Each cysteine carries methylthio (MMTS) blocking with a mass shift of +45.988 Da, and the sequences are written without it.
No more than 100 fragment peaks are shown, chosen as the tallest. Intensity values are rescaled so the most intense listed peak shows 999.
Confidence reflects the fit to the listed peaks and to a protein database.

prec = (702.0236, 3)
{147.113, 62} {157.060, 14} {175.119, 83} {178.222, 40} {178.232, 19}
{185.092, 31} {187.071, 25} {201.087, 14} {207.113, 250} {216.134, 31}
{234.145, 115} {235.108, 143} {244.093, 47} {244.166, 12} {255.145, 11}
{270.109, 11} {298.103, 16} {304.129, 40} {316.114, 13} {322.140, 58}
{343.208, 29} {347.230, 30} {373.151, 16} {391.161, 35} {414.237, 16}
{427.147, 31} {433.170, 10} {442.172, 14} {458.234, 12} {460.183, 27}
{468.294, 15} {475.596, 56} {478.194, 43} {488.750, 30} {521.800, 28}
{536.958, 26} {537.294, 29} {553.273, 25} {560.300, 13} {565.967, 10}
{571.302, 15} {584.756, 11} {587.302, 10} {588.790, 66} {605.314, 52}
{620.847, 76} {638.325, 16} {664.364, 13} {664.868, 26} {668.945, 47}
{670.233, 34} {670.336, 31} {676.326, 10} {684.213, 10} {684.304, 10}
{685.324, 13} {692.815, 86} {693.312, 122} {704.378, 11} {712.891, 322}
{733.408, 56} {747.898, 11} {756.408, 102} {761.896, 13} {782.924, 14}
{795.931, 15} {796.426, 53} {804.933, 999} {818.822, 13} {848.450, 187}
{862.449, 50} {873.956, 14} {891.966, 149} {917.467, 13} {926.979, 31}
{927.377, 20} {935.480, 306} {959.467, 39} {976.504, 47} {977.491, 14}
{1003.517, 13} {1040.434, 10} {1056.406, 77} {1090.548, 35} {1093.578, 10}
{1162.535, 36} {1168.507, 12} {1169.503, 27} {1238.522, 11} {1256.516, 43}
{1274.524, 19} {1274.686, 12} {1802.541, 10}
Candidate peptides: {"SFSSSPSPSPTPSPHRPPVR": "almost certain, 99%"}
Mods: none; Mass error: -0.4 ppm; Matched intensity: 60%; Bond coverage: 11 of 19; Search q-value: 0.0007; Measured neutral mass: 2103.049 Da
Peak annotations: y1 at 175.119, y4 at 468.294, y9++ at 521.800, y11++ at 620.847, y12++ at 664.364, y13++ at 712.891, y14++ at 756.408, y15++ at 804.933, y16++ at 848.450, y17++ at 891.966, y18++ at 935.480, b2 at 235.108, b3 at 322.140, y13-NH3++ at 704.378, y14-NH3++ at 747.898, y15-H2O++ at 795.931, y15-NH3++ at 796.426, b3-H2O at 304.129, b4-H2O at 391.161, b5-H2O at 478.194, a2 at 207.113, internal SP at 185.092

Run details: The sample was taken from Mus musculus. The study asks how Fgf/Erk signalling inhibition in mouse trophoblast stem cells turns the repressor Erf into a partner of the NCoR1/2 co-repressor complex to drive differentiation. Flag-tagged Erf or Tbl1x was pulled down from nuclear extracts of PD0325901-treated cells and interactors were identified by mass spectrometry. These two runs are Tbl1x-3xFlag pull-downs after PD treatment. The protease here was trypsin. Frag. method: HCD.